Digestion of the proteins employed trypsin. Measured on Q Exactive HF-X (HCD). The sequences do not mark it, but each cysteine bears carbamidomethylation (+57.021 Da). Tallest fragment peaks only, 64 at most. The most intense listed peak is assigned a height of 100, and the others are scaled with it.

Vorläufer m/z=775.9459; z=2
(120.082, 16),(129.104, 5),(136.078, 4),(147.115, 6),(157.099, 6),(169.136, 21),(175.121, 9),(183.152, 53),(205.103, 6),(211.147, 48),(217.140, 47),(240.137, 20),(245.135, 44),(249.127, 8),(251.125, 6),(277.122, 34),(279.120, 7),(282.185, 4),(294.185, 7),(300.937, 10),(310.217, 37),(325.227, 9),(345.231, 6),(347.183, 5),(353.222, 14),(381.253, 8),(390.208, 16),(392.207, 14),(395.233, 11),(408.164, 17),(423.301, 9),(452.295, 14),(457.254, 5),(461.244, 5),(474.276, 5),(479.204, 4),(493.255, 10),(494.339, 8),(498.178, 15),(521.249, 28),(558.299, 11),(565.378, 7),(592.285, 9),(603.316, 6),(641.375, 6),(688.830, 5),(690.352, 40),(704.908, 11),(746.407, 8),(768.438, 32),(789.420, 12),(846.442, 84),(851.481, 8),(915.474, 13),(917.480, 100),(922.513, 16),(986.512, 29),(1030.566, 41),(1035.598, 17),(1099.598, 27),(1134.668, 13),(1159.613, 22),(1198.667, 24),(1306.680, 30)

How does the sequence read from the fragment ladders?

The 2+ precursor ion, m/z 775.9459, has neutral mass 1549.877 Da.

Stepping through the y ions from the C-terminus, beginning from water plus a proton (19.018):
y1 147.115: +128.097 = K
y2 294.185: +147.070 = F
y3 395.233: +101.048 = T
y4 558.299: +163.066 = Y
y6 768.438: +210.139 = a gap that could be L/I + P
y7 915.474: +147.036 = M(+15.99)
y8 986.512: +71.038 = A
y9 1099.598: +113.086 = L/I
y10 1198.667: +99.069 = V
From the last y ion up to MH+: 352.22 = a stretch that the mass alone does not identify

b series, N-terminal end first, starting from the mass of a proton (1.007):
b? 240.137: +239.130 = a stretch that the mass alone does not identify
b? 353.222: +113.085 = L/I
b? 452.295: +99.073 = V
b? 565.378: +113.083 = L/I

Result: (239.130 Da)LVLAM[Oxidation](210.139 Da)YTFK, incomplete where a mass is shown. Any L could be I.

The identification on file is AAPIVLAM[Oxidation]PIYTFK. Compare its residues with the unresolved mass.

239.130: AAP, 239.127 by calculation
210.139: PI, 210.137 by calculation
Calculated mass 1549.858 Da; observed 1549.877 Da.

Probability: 99%
Assignments: [(120.082, "immonium F"), (129.104, "y1-H2O"), (136.078, "immonium Y"), (147.115, "y1"), (240.137, "b3"), (282.185, "internal API"), (294.185, "y2"), (310.217, "internal PIV"), (325.227, "a4"), (353.222, "b4"), (381.253, "internal APIV"), (395.233, "y3"), (423.301, "internal PIVL"), (452.295, "b5"), (494.339, "internal PIVLA"), (558.299, "y4"), (565.378, "b6"), (641.375, "internal PIVLAM[Oxidation]"), (704.908, "y12^2"), (768.438, "y6"), (851.481, "y7-CH4SO"), (915.474, "y7"), (922.513, "y8-CH4SO"), (986.512, "y8"), (1035.598, "y9-CH4SO"), (1099.598, "y9"), (1134.668, "y10-CH4SO"), (1198.667, "y10")]
Likely co-fragmented peptide: IMFEIAGVSEEVAR [z=2] - y1 175.121, b2 245.135, y3 345.231, b3 392.207, y4 474.276, b4 521.249, y5 603.316, y6 690.352, y7 789.420, y8 846.442, y9 917.480, y10 1030.566, y11 1159.613, y12 1306.680